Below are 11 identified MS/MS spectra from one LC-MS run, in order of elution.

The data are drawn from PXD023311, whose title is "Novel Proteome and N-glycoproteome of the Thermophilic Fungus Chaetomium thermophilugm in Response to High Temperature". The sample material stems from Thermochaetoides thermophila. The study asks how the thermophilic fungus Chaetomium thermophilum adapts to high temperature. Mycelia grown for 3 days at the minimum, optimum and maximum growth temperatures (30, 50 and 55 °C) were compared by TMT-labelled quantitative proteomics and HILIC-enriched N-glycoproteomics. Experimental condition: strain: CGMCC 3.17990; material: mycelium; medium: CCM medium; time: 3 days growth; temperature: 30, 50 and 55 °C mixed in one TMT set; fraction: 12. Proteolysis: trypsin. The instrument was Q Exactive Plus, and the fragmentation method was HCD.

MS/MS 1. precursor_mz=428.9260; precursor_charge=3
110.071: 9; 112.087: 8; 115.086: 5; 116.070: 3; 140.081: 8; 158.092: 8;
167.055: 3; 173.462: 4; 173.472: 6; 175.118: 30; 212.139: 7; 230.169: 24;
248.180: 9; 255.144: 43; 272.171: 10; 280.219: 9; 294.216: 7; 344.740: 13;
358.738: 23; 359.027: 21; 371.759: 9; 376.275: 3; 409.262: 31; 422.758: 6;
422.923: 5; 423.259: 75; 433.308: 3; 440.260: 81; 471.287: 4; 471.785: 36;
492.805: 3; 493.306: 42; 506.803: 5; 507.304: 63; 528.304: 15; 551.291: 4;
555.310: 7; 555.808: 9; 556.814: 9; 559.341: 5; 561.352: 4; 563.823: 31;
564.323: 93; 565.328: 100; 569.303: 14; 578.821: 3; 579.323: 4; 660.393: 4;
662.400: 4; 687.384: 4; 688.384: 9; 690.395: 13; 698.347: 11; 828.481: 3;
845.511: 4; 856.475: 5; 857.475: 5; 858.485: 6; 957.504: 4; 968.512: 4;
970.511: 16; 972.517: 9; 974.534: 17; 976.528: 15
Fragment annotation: [(175.118, "y(1)"), (272.171, "y(2)"), (440.260, "y(4)"), (569.303, "y(5)"), (698.347, "y(6)"), (294.216, "b(1)^2+"), (358.738, "b(2)^2+"), (845.511, "b(3)"), (423.259, "b(3)^2+"), (471.785, "b(4)^2+"), (507.304, "b(5)^2+"), (158.092, "y(1)-NH3"), (255.144, "y(2)-NH3"), (551.291, "y(5)-H2O"), (828.481, "b(3)-NH3"), (422.923, "precursor-H2O^3+"), (112.087, "R-NH3 immonium"), (230.169, "whole tag")]
Top candidate: (+229.16)-K(+229.16)EEPAPR, 99%
Mods: a TMT 6/10/11-plex tag on the N-terminus and a TMT 6/10/11-plex tag on K1; Elemental formula: C51[13C]8H99N13[15N]2O16; Theoretical neutral mass: 1283.7603 Da

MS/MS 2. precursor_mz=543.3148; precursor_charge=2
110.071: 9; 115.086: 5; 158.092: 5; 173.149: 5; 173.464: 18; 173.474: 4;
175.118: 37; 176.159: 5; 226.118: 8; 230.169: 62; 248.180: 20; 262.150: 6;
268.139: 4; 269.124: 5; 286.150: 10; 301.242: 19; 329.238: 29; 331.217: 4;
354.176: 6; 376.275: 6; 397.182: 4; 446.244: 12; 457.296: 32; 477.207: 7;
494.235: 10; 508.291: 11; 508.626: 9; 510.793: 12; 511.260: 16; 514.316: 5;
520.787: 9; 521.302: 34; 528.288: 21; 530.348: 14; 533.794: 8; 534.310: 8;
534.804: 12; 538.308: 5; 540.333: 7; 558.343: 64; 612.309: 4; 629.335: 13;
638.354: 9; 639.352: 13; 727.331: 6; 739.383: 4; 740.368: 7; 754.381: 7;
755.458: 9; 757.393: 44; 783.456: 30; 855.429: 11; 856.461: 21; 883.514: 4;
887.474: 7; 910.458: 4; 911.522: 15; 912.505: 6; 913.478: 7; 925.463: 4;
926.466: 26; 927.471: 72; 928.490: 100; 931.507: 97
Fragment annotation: [(175.118, "y(1)"), (528.288, "y(4)"), (629.335, "y(5)"), (757.393, "y(6)"), (329.238, "b(1)"), (457.296, "b(2)"), (558.343, "b(3)"), (783.456, "b(5)"), (158.092, "y(1)-NH3"), (286.150, "y(2)-NH3"), (511.260, "y(4)-NH3"), (612.309, "y(5)-NH3"), (739.383, "y(6)-H2O"), (740.368, "y(6)-NH3"), (540.333, "b(3)-H2O"), (301.242, "a(1)"), (530.348, "a(3)"), (755.458, "a(5)"), (534.310, "precursor-H2O^2+"), (534.804, "precursor-NH3^2+"), (354.176, "int. PQQ"), (230.169, "whole tag")]
Top candidate: (+229.16)-VQTPQQR, 98%
Mods: a TMT 6/10/11-plex tag on the N-terminus; Elemental formula: C43[13C]4H81N14[15N]O14; Theoretical neutral mass: 1084.6192 Da

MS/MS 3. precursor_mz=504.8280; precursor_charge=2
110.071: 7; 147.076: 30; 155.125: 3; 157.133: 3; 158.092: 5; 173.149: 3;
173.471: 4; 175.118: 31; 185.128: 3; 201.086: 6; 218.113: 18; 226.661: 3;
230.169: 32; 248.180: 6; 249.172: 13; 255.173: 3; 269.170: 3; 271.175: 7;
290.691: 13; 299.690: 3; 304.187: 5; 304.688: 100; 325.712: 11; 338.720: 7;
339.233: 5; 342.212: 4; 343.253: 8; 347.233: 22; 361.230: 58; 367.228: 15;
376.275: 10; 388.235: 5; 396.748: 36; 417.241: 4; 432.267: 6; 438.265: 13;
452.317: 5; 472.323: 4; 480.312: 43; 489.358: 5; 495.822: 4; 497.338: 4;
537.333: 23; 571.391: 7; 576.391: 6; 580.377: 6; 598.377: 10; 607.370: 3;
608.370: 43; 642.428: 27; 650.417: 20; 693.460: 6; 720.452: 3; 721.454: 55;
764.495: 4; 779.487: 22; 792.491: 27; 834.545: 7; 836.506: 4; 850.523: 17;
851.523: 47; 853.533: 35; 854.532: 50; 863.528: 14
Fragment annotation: [(175.118, "y(1)"), (472.323, "y(4)"), (571.391, "y(5)"), (642.428, "y(6)"), (367.228, "b(1)"), (438.265, "b(2)"), (537.333, "b(3)"), (650.417, "b(4)"), (325.712, "b(4)^2+"), (721.454, "b(5)"), (361.230, "b(5)^2+"), (834.545, "b(6)"), (158.092, "y(1)-NH3"), (271.175, "y(2)-NH3"), (342.212, "y(3)-NH3"), (339.233, "a(1)"), (693.460, "a(5)"), (495.822, "precursor-H2O^2+"), (110.071, "H immonium"), (230.169, "whole tag")]
Top candidate: (+229.16)-HAVLALR, 99%
Mods: a TMT 6/10/11-plex tag on the N-terminus; Elemental formula: C43[13C]4H82N13[15N]O10; Theoretical neutral mass: 1007.6443 Da

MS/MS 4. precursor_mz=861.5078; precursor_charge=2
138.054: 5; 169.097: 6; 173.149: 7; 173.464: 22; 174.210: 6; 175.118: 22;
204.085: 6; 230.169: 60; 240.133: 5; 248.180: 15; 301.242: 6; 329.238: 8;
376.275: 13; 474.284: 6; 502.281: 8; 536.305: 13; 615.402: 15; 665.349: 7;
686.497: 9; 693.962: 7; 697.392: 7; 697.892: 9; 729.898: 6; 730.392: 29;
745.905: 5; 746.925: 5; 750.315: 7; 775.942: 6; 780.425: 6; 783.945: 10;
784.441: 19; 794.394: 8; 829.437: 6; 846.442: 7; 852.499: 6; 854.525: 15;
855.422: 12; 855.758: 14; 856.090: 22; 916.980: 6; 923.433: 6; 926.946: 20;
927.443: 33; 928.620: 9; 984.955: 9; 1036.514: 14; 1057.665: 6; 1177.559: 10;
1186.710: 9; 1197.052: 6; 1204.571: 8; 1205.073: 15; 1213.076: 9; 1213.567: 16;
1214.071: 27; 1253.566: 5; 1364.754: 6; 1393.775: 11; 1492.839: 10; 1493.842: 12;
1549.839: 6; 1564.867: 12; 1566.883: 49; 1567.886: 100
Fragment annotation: [(376.275, "y(1)"), (536.305, "y(2)"), (665.349, "y(3)"), (794.394, "y(4)"), (923.433, "y(5)"), (1036.514, "y(6)"), (1393.775, "y(7)"), (697.392, "y(7)^2+"), (329.238, "b(1)"), (686.497, "b(2)"), (928.620, "b(4)"), (1057.665, "b(5)"), (1186.710, "b(6)"), (301.242, "a(1)"), (852.499, "precursor-H2O^2+"), (230.169, "whole tag"), (697.892, "y(7)^2+ isotope")]
Top candidate: (+229.16)-VK(+229.16)LEEEC(+57.02)K(+229.16), 99%
Mods: a TMT 6/10/11-plex tag on the N-terminus, a TMT 6/10/11-plex tag on K2, carbamidomethylation on C7 and a TMT 6/10/11-plex tag on K8; Elemental formula: C67[13C]12H135N14[15N]3O22S; Theoretical neutral mass: 1721.0002 Da

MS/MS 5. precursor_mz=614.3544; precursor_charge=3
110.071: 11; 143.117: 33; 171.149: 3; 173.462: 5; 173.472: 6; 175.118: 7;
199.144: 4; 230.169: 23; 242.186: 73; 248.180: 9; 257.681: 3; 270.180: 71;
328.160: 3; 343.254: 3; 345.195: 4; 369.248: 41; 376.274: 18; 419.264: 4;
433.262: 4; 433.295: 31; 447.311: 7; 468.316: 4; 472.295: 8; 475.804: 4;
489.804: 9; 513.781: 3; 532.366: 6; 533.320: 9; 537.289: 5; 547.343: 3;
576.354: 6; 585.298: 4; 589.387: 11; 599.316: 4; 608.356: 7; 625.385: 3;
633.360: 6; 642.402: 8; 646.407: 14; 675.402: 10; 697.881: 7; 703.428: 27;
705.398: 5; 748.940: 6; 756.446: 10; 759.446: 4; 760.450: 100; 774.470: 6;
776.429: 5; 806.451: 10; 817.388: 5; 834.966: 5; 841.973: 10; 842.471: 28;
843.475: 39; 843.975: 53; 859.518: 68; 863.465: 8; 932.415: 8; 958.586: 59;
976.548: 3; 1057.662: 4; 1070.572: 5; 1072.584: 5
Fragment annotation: [(376.274, "y(1)"), (447.311, "y(2)"), (576.354, "y(3)"), (705.398, "y(4)"), (776.429, "y(5)"), (863.465, "y(6)"), (976.548, "y(7)"), (748.940, "y(9)^2+"), (345.195, "b(1)"), (433.262, "b(3)^2+"), (489.804, "b(4)^2+"), (533.320, "b(5)^2+"), (633.360, "b(7)^2+"), (697.881, "b(8)^2+"), (608.356, "precursor-H2O^3+"), (230.169, "whole tag")]
Top candidate: (+229.16)-DK(+229.16)YLSAEEAK(+229.16), 90%
Mods: a TMT 6/10/11-plex tag on the N-terminus, a TMT 6/10/11-plex tag on K2 and a TMT 6/10/11-plex tag on K10; Elemental formula: C74[13C]12H140N15[15N]3O25; Theoretical neutral mass: 1840.0551 Da

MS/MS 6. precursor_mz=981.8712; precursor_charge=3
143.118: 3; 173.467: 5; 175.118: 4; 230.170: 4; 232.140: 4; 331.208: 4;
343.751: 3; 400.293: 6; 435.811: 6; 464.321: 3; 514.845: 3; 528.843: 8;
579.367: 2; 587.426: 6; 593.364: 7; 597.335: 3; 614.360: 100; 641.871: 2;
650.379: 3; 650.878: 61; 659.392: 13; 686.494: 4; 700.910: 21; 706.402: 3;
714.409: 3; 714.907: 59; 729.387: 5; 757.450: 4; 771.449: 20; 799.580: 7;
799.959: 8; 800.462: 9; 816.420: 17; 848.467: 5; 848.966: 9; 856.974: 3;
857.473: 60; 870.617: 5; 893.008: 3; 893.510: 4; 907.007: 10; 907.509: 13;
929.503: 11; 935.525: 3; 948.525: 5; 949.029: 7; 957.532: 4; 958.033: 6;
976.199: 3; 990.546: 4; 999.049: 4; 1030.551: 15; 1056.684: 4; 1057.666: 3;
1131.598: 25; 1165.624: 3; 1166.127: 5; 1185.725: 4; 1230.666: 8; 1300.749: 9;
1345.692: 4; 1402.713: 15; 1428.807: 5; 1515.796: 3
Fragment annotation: [(175.118, "y(1)"), (232.140, "y(2)"), (331.208, "y(3)"), (614.360, "y(6)"), (729.387, "y(7)"), (816.420, "y(8)"), (929.503, "y(9)"), (1030.551, "y(10)"), (1131.598, "y(11)"), (1230.666, "y(12)"), (1345.692, "y(13)"), (1402.713, "y(14)"), (1515.796, "y(15)"), (587.426, "b(1)"), (686.494, "b(2)"), (343.751, "b(2)^2+"), (799.580, "b(3)"), (400.293, "b(3)^2+"), (870.617, "b(4)"), (435.811, "b(4)^2+"), (464.321, "b(5)^2+"), (1056.684, "b(6)"), (528.843, "b(6)^2+"), (1185.725, "b(7)"), (593.364, "b(7)^2+"), (1300.749, "b(8)"), (650.878, "b(8)^2+"), (1428.807, "b(9)"), (714.907, "b(9)^2+"), (771.449, "b(10)^2+"), (799.959, "b(11)^2+"), (857.473, "b(12)^2+"), (907.007, "b(13)^2+"), (957.532, "b(14)^2+"), (1165.624, "b(18)^2+"), (597.335, "y(6)-NH3"), (641.871, "b(8)-H2O^2+"), (848.467, "b(12)-H2O^2+"), (848.966, "b(12)-NH3^2+"), (948.525, "b(14)-H2O^2+"), (999.049, "b(15)-H2O^2+"), (976.199, "precursor-NH3^3+"), (230.170, "whole tag"), (800.462, "b(11)^2+ isotope"), (907.509, "b(13)^2+ isotope"), (949.029, "b(14)-H2O^2+ isotope"), (958.033, "b(14)^2+ isotope"), (1166.127, "b(18)^2+ isotope")]
Top candidate: (+229.16)-K(+229.16)VLAGEEDQLGDVTTLSDPSVVGR, 99%
Mods: a TMT 6/10/11-plex tag on the N-terminus and a TMT 6/10/11-plex tag on K1; Elemental formula: C121[13C]8H217N31[15N]2O44; Theoretical neutral mass: 2942.5966 Da

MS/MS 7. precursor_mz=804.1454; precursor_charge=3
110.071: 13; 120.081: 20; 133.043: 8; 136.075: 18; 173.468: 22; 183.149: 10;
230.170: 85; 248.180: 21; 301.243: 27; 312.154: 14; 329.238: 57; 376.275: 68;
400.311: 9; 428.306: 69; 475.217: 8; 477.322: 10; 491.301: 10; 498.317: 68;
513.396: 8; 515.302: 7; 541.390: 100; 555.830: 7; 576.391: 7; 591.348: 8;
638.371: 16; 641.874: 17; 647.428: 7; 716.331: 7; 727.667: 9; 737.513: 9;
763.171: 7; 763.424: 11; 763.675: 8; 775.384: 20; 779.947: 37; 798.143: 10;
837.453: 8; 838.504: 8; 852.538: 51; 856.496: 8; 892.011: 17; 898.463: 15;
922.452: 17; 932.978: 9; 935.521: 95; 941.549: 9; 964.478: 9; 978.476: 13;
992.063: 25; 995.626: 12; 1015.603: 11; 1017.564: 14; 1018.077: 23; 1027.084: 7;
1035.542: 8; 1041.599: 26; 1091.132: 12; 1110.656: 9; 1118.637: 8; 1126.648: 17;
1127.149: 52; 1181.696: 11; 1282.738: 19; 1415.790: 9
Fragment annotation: [(376.275, "y(1)"), (491.301, "y(2)"), (638.371, "y(3)"), (995.626, "y(4)"), (498.317, "y(4)^2+"), (1110.656, "y(5)"), (555.830, "y(5)^2+"), (1181.696, "y(6)"), (591.348, "y(6)^2+"), (1282.738, "y(7)"), (641.874, "y(7)^2+"), (779.947, "y(9)^2+"), (837.453, "y(10)^2+"), (935.521, "y(12)^2+"), (992.063, "y(13)^2+"), (1041.599, "y(14)^2+"), (329.238, "b(1)"), (428.306, "b(2)"), (541.390, "b(3)"), (737.513, "b(5)"), (852.538, "b(6)"), (1015.603, "b(7)"), (1415.790, "b(11)"), (1018.077, "b(14)^2+"), (301.243, "a(1)"), (400.311, "a(2)"), (513.396, "a(3)"), (798.143, "precursor-H2O^3+"), (312.154, "int. PVD"), (475.217, "int. PVDY"), (120.081, "F immonium"), (136.075, "Y immonium"), (230.170, "whole tag")]
Top candidate: (+229.16)-VVLPVDYITADK(+229.16)FDK(+229.16), 99%
Mods: a TMT 6/10/11-plex tag on the N-terminus, a TMT 6/10/11-plex tag on K12 and a TMT 6/10/11-plex tag on K15; Elemental formula: C105[13C]12H187N20[15N]3O30; Theoretical neutral mass: 2409.4128 Da

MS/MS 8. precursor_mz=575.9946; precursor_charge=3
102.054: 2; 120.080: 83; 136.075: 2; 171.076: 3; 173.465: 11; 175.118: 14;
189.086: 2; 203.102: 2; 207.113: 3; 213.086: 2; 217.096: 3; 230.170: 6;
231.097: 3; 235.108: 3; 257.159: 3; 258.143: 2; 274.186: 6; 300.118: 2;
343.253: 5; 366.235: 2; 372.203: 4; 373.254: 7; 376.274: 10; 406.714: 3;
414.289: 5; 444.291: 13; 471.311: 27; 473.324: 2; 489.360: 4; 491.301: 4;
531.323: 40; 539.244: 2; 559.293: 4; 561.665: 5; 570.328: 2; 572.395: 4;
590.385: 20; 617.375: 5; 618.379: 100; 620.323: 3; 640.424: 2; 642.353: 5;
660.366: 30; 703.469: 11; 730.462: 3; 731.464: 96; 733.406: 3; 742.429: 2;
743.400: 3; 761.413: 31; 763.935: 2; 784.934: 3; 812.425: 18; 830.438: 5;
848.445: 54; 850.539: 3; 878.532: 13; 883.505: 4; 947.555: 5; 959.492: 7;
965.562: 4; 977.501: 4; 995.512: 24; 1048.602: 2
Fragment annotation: [(175.118, "y(1)"), (274.186, "y(2)"), (373.254, "y(3)"), (444.291, "y(4)"), (531.323, "y(5)"), (660.366, "y(6)"), (761.413, "y(7)"), (848.445, "y(8)"), (995.512, "y(9)"), (343.253, "b(1)"), (414.289, "b(2)"), (471.311, "b(3)"), (618.379, "b(4)"), (731.464, "b(5)"), (878.532, "b(6)"), (965.562, "b(7)"), (257.159, "y(2)-NH3"), (642.353, "y(6)-H2O"), (743.400, "y(7)-H2O"), (372.203, "y(7)-H2O^2+"), (830.438, "y(8)-H2O"), (977.501, "y(9)-H2O"), (947.555, "b(7)-H2O"), (1048.602, "b(8)-H2O"), (590.385, "a(4)"), (703.469, "a(5)"), (850.539, "a(6)"), (171.076, "int. ST-H2O"), (189.086, "int. ST"), (203.102, "int. TE-CO"), (207.113, "int. FS-CO"), (213.086, "int. TE-H2O"), (217.096, "int. FS-H2O"), (231.097, "int. TE"), (235.108, "int. FS"), (258.143, "int. SAV"), (102.054, "E immonium"), (120.080, "F immonium"), (230.170, "whole tag")]
Top candidate: (+229.16)-LAGFLFSTESAVVR, 99%
Mods: a TMT 6/10/11-plex tag on the N-terminus; Elemental formula: C77[13C]4H129N18[15N]O22; Theoretical neutral mass: 1724.9664 Da

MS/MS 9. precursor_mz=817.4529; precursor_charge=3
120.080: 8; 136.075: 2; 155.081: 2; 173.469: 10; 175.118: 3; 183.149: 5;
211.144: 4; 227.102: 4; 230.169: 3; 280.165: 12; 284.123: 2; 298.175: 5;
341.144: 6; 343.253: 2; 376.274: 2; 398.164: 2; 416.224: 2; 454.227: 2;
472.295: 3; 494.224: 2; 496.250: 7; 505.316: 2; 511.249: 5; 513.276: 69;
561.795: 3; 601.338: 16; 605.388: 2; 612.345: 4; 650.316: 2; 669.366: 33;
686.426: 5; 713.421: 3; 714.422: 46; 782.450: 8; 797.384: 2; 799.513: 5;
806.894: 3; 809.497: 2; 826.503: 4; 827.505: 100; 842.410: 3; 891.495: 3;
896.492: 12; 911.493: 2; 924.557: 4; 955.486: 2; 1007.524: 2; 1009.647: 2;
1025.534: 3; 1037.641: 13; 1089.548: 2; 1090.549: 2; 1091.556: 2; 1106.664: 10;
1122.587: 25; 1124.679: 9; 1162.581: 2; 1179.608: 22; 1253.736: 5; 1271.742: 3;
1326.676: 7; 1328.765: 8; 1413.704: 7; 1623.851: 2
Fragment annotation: [(175.118, "y(1)"), (416.224, "y(4)"), (513.276, "y(5)"), (612.345, "y(6)"), (669.366, "y(7)"), (782.450, "y(8)"), (896.492, "y(9)"), (1025.534, "y(10)"), (1122.587, "y(11)"), (561.795, "y(11)^2+"), (1179.608, "y(12)"), (1326.676, "y(13)"), (1413.704, "y(14)"), (1623.851, "y(16)"), (343.253, "b(1)"), (472.295, "b(2)"), (601.338, "b(3)"), (714.422, "b(4)"), (827.505, "b(5)"), (924.557, "b(6)"), (1037.641, "b(7)"), (1124.679, "b(8)"), (1271.742, "b(9)"), (1328.765, "b(10)"), (496.250, "y(5)-NH3"), (1007.524, "y(10)-H2O"), (1162.581, "y(12)-NH3"), (809.497, "b(5)-H2O"), (1106.664, "b(8)-H2O"), (1253.736, "b(9)-H2O"), (686.426, "a(4)"), (799.513, "a(5)"), (1009.647, "a(7)"), (155.081, "int. GP"), (183.149, "int. LP-CO"), (211.144, "int. LP"), (227.102, "int. PE"), (280.165, "int. PLS-H2O"), (284.123, "int. GPE"), (298.175, "int. PLS"), (341.144, "int. PEN"), (398.164, "int. GPEN"), (454.227, "int. PENL"), (511.249, "int. PENLG"), (120.080, "F immonium"), (230.169, "whole tag")]
Top candidate: (+229.16)-LEELLPLSFGPENLGVPGPSR, 99%
Mods: a TMT 6/10/11-plex tag on the N-terminus; Elemental formula: C109[13C]4H181N26[15N]O33; Theoretical neutral mass: 2449.3420 Da

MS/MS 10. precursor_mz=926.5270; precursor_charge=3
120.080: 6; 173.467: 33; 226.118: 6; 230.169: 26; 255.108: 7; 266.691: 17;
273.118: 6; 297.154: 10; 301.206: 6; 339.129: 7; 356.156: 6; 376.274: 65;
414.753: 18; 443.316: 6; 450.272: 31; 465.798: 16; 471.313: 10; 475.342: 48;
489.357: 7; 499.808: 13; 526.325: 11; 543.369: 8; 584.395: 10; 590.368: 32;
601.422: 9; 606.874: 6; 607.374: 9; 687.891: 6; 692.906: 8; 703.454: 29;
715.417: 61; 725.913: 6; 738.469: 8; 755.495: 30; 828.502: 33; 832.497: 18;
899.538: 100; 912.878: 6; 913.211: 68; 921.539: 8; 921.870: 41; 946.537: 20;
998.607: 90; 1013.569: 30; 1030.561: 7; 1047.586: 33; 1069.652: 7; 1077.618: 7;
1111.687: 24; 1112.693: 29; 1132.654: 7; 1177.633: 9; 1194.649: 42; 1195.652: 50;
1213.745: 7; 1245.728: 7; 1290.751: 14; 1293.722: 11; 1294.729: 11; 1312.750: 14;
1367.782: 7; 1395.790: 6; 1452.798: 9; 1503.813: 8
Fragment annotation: [(376.274, "y(1)"), (475.342, "y(2)"), (590.368, "y(3)"), (703.454, "y(4)"), (832.497, "y(5)"), (946.537, "y(6)"), (1047.586, "y(7)"), (1194.649, "y(8)"), (1293.722, "y(9)"), (543.369, "b(3)"), (715.417, "b(5)"), (828.502, "b(6)"), (899.538, "b(7)"), (998.607, "b(8)"), (1111.687, "b(9)"), (1030.561, "y(7)-NH3"), (1177.633, "y(8)-NH3"), (255.108, "int. TNG-H2O"), (273.118, "int. TNG"), (120.080, "F immonium"), (230.169, "whole tag"), (1112.693, "b(9) isotope"), (1195.652, "y(8) isotope"), (1294.729, "y(9) isotope")]
Top candidate: (+229.16)-SILGDIAVLTNGTVFTNELDVK(+229.16), 99%
Mods: a TMT 6/10/11-plex tag on the N-terminus and a TMT 6/10/11-plex tag on K22; Elemental formula: C119[13C]8H211N27[15N]2O39; Theoretical neutral mass: 2776.5628 Da

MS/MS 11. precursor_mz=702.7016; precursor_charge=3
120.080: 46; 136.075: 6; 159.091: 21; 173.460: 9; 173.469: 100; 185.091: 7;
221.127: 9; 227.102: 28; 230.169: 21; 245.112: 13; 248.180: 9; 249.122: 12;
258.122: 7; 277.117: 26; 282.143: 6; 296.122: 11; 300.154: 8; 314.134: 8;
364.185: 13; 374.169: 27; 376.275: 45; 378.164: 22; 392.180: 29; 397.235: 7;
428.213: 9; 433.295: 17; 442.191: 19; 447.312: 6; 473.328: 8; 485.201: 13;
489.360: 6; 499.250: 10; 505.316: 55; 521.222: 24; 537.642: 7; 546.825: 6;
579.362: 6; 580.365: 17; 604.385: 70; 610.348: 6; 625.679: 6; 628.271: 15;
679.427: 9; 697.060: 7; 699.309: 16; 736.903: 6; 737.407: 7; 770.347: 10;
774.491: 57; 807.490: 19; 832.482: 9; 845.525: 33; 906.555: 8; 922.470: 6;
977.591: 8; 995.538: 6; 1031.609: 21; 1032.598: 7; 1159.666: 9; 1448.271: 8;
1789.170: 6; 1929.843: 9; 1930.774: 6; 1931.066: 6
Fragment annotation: [(376.275, "y(1)"), (505.316, "y(2)"), (604.385, "y(3)"), (774.491, "y(5)"), (845.525, "y(6)"), (1031.609, "y(7)"), (1159.666, "y(8)"), (736.903, "y(11)^2+"), (245.112, "b(2)"), (392.180, "b(3)"), (521.222, "b(4)"), (227.102, "b(2)-H2O"), (374.169, "b(3)-H2O"), (364.185, "a(3)"), (185.091, "int. PS"), (221.127, "int. TF-CO"), (249.122, "int. TF"), (258.122, "int. WA"), (277.117, "int. FE"), (296.122, "int. PSE-H2O"), (314.134, "int. PSE"), (378.164, "int. TFE"), (442.191, "int. PSEQ"), (628.271, "int. PSEQW"), (699.309, "int. PSEQWA"), (120.080, "F immonium"), (159.091, "W immonium"), (230.169, "whole tag"), (737.407, "y(11)^2+ isotope")]
Top candidate: (+42.01)-TTFEIPSEQWAAVVEK(+229.16), 99%
Mods: acetylation on the N-terminus and a TMT 6/10/11-plex tag on K16; Elemental formula: C94[13C]4H149N20[15N]O30; Theoretical neutral mass: 2105.0884 Da